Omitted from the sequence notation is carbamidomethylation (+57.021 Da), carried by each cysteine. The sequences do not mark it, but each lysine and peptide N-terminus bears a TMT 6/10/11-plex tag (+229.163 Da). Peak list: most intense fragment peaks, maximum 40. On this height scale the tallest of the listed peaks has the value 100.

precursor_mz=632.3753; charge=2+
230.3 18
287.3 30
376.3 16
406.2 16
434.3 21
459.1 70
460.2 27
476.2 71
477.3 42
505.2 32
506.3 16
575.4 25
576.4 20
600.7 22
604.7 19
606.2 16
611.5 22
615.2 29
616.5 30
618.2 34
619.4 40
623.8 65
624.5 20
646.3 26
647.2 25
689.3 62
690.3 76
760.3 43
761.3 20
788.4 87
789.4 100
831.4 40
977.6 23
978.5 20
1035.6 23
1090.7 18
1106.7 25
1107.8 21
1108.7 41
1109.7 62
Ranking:
- GFALAVPGFR	99%
Calculated mass: 1262.7338 Da
Error: +1.8 ppm
Measured neutral mass: 1262.736 Da
Residues the ladder does not order: P7-R10
Peak annotations:
- b1, 287.3
- a2, 406.2
- b2, 434.3
- y4, 476.2
- b3, 505.2
- y5, 575.4
- b4, 618.2
- y6, 646.3
- b5, 689.3
- b6, 788.4
- y9, 977.6

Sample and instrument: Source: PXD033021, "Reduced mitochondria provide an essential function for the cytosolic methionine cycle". Sample source (organism): Paratrimastix pyriformis. Sample details: material: cells; tmt channels: differential centrifugation subcellular fractions (LOPIT). Enzyme: trypsin. These are CID spectra acquired on Orbitrap Fusion. Low-resolution MS/MS; allow 0.5 m/z on fragment masses.